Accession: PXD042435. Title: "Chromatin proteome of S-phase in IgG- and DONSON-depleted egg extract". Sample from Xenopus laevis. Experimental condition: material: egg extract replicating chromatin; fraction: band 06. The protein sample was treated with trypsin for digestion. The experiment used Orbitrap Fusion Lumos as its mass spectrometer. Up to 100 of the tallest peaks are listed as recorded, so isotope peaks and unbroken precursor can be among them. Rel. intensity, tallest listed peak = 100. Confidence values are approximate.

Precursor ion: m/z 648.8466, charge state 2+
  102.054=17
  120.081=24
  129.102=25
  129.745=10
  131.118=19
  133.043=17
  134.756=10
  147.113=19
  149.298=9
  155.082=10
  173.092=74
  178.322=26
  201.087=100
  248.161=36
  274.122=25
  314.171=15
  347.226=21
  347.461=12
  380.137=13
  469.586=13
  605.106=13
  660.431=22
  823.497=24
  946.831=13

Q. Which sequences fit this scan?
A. AELC(+57.02)YLTVVTK (prob. 99%)

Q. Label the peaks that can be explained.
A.
201.087 → b2
173.092 → a2
248.161 → y2
274.122 → LC(+57.02) internal
129.102 → y1-H2O
823.497 → y7
660.431 → y6
347.226 → y3
147.113 → y1
102.054 → imm(E)
133.043 → imm(C(cam))
314.171 → b3